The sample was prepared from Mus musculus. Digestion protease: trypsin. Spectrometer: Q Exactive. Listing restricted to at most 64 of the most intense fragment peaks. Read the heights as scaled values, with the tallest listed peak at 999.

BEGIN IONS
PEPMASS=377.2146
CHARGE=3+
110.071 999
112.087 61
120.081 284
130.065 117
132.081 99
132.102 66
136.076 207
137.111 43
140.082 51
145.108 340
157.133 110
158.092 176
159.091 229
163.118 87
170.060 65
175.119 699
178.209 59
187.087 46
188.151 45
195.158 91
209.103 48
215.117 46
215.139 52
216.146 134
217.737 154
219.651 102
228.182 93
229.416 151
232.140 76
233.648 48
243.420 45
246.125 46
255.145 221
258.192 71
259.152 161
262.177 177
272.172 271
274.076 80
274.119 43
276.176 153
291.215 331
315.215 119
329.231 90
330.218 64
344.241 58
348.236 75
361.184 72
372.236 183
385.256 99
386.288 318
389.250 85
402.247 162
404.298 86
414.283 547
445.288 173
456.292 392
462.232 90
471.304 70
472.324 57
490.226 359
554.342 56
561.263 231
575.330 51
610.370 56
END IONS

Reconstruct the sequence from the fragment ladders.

Precursor m/z 377.2146, charge 3+, neutral mass 1128.622 Da.

From the C-terminus, the y series, with water plus one proton (19.018) as its origin:
y1 175.119: +156.101 = R
y2 272.172: +97.053 = P
y3 385.256: +113.084 = L/I
y4 456.292: +71.036 = A
From the final y ion to the full peptide (MH+): 673.34 = residues left unassigned

b series from the N-terminal end, starting value H+ (1.007):
b1 232.140: +231.133 = S with the terminal +144.10
b2 361.184: +129.044 = E
b3 490.226: +129.042 = E
b4 561.263: +71.037 = A

The complement of y 456.292 lies 113.08 from b 561.263: L/I

It matches [iTRAQ4plex]-SEEALALPR, which is 1128.626 Da by calculation. Note that the steps do not separate L from I.

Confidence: secure
Labelled peaks: 175.119 y1, 272.172 y2, 385.256 y3, 456.292 y4, 232.140 b1, 361.184 b2, 490.226 b3, 561.263 b4, 158.092 y1-NH3, 255.145 y2-NH3, 462.232 a3, 112.087 R-NH3 immonium, 145.108 intact tag